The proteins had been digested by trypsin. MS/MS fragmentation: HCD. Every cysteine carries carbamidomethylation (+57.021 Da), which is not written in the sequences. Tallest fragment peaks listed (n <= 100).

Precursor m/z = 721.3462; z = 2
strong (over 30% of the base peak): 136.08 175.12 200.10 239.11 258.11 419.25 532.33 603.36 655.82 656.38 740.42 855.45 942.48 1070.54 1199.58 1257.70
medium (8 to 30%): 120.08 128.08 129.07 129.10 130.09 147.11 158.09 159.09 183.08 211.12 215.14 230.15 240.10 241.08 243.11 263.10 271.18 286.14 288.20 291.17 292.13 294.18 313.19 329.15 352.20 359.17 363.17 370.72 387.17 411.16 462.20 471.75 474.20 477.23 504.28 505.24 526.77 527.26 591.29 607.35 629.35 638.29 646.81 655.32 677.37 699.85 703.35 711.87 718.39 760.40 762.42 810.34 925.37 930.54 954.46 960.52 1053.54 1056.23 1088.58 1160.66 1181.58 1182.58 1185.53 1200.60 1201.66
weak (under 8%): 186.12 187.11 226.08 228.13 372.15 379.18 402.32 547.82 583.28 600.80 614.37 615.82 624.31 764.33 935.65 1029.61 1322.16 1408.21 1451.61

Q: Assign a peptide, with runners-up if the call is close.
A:
* [+43.0058]-AQEQSDHALMLR (99%)

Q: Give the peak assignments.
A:
175.12,y1
288.20,y2
419.25,y3
532.33,y4
603.36,y5
740.42,y6
370.72,y6^2
855.45,y7
942.48,y8
471.75,y8^2
1070.54,y9
1199.58,y10
243.11,b2
372.15,b3
158.09,y1-NH3
271.18,y2-NH3
526.77,y9-H2O^2
527.26,y9-NH3^2
1181.58,y10-H2O
591.29,y10-H2O^2
655.32,y11-H2O^2
655.82,y11-NH3^2
226.08,b2-NH3
411.16,b7-H2O^2
1182.58,y10-H2O isotope

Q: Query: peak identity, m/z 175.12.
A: That's y1 at m/z 175.12, in other words the last residue (R), charge 1+.

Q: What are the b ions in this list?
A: b2 and b3.

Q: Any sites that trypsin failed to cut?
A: Count: 0.

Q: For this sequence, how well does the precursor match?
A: A theoretical m/z of 721.3463 puts the error at -0.1 ppm.